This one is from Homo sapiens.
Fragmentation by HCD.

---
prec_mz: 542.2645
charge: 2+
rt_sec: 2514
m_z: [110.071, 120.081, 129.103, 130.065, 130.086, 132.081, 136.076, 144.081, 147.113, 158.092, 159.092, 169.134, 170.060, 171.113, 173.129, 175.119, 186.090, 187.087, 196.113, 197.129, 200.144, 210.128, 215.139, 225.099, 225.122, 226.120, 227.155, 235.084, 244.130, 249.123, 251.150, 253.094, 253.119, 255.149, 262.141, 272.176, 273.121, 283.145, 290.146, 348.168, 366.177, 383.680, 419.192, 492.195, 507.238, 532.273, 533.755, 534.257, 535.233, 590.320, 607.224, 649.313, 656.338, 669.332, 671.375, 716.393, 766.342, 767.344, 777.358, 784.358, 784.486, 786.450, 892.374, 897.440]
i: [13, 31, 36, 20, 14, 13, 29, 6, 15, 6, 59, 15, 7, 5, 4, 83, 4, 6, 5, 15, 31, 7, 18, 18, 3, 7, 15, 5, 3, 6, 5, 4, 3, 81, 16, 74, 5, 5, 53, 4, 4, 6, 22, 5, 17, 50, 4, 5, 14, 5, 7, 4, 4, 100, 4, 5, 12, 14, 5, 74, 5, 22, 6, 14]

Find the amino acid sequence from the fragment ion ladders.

The neutral mass is 1082.514 Da for the 2+ precursor at m/z 542.2645.

For the y series, read from the C-terminus and start from water plus a proton (19.018):
y1 175.119: +156.101 = R
y2 290.146: +115.027 = D
y3 419.192: +129.046 = E
y4 532.273: +113.081 = L/I
y5 669.332: +137.059 = H
y6 784.358: +115.026 = maybe D
y7 897.440: +113.082 = L/I
Subtract the last y ion from the whole peptide (MH+): 186.08 = W

Together the steps give WL[gap 115.026]HLEDR, with each open stretch written as its mass. Leu and Ile weigh the same, so both are written L.

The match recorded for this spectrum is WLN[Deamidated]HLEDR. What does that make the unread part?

115.026 = N[Deamidated] (calculated 115.027)
Calculated mass 1082.515 Da; observed 1082.514 Da.

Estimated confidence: 99%
Ion assignments:
y1: 175.119
y2: 290.146
y3: 419.192
y4: 532.273
y5: 669.332
y6: 784.358
y7: 897.440
y1-NH3: 158.092
y2-NH3: 273.121
y6-H2O: 766.342
y6-H2O++: 383.680
b4-NH3: 535.233
b6-NH3: 777.358
a2: 272.176
precursor-NH3++: 533.755
int. N[Deamidated]H-CO: 225.099
int. HL: 251.150
int. N[Deamidated]H: 253.094
int. LN[Deamidated]H: 366.177
imm(H): 110.071
imm(W): 159.092
precursor-NH3++ isotope: 534.257